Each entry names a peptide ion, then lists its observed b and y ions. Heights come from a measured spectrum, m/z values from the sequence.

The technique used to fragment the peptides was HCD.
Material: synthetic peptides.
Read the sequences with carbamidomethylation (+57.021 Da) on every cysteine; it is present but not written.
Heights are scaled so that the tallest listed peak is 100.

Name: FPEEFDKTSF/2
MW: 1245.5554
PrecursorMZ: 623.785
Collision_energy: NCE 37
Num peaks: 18
166.086 100 y1
245.128 60 b2
253.118 74 y2
354.166 7 y3
374.171 17 b3
482.261 39 y4
503.214 44 b4
541.245 17 b9++
550.251 42 y9++
597.288 33 y5
650.282 5 b5
744.356 33 y6
765.309 16 b6
873.399 31 y7
893.404 6 b7
1002.441 33 y8
1081.484 4 b9
1099.494 6 y9

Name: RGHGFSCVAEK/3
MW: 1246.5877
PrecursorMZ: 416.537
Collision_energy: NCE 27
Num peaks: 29
147.113 54 y1
176.098 71 b3++
204.609 51 b4++
214.130 6 b2
223.634 1 y4++
276.155 21 y2
278.143 36 b5++
303.649 6 y5++
321.659 30 b6++
347.193 36 y3
351.189 47 b3
401.674 92 b7++
408.210 97 b4
420.700 5 y7++
446.261 35 y4
449.210 2 y8++
451.208 49 b8++
486.727 27 b9++
517.740 3 y9++
551.248 9 b10++
555.279 18 b5
606.292 38 y5
642.311 12 b6
693.324 100 y6
802.341 22 b7
840.392 12 y7
897.413 14 y8
901.410 7 b8
972.447 7 b9

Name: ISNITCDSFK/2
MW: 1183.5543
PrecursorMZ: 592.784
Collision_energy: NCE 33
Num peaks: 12
147.113 19 y1
201.123 32 b2
294.181 7 y2
315.166 22 b3
381.213 15 y3
496.240 12 y4
536.242 2 y9++
656.271 30 y5
757.319 100 y6
870.403 29 y7
984.445 46 y8
1071.478 64 y9

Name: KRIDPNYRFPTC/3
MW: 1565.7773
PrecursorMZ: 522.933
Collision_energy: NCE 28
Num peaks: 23
179.048 100 y1
257.161 16 b4++
280.096 6 y2
285.203 1 b2
305.687 2 b5++
362.709 4 b6++
377.149 11 y3
398.287 1 b3
444.240 3 b7++
513.314 77 b4
522.291 22 b8++
524.217 6 y4
527.742 37 y8++
595.825 32 b9++
610.367 1 b5
644.352 3 b10++
680.318 9 y5
694.875 83 b11++
719.848 1 y11++
724.410 3 b6
843.382 12 y6
957.425 5 y7
1054.477 5 y8

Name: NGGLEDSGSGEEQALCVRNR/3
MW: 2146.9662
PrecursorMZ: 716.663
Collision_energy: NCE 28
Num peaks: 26
172.072 29 b2
175.119 1 y1
223.135 1 y3++
229.093 49 b3
272.669 1 y4++
289.162 1 y2
342.177 13 b4
352.685 1 y5++
409.227 1 y6++
444.745 1 y7++
471.220 3 b5
508.775 4 y8++
573.296 5 y9++
586.247 2 b6
637.817 2 y10++
666.328 12 y11++
673.279 1 b7
704.362 1 y5
709.844 11 y12++
738.355 36 y13++
781.871 59 y14++
839.384 83 y15++
903.905 100 y16++
960.447 20 y17++
988.958 17 y18++
1017.469 6 y19++

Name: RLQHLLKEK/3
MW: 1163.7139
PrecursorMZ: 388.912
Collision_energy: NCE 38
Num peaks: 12
147.113 20 y1
268.159 24 b4++
270.192 29 b2
276.155 29 y2
324.701 6 b5++
398.251 98 b3
404.250 21 y3
517.334 15 y4
535.310 100 b4
630.419 4 y5
648.394 16 b5
761.478 8 b6

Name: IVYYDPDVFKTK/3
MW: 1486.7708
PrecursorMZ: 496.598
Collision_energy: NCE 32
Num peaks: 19
147.113 5 y1
213.160 35 b2
248.160 11 y2
311.700 2 y5++
369.213 1 y6++
376.255 12 y3
417.740 47 y7++
475.253 10 y8++
523.324 24 y4
556.785 5 y9++
622.392 19 y5
638.316 12 y10++
654.313 2 b5
687.851 2 y11++
737.419 13 y6
834.472 100 y7
949.499 45 y8
1112.562 19 y9
1275.626 1 y10

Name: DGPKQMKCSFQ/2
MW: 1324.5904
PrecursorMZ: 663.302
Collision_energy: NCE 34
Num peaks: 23
147.076 100 y1
173.056 3 b2
270.108 6 b3
294.145 36 y2
381.177 4 y3
398.203 9 b4
464.704 3 y7++
473.218 9 b8++
516.734 9 b9++
526.262 23 b5
528.752 5 y8++
577.278 14 y9++
590.268 8 b10++
605.789 38 y10++
657.302 28 b6
669.302 17 y5
785.397 8 b7
800.343 16 y6
928.402 12 y7
945.428 4 b8
1032.460 5 b9
1056.496 7 y8
1179.529 6 b10

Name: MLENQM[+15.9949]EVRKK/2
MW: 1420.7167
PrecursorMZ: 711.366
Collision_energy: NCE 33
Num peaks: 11
245.132 100 b2
374.174 35 b3
431.309 53 y3
524.782 37 y8++
530.377 46 y4
589.303 53 y9++
645.845 34 y10++
659.420 30 y5
806.455 40 y6
1048.557 39 y8
1177.599 47 y9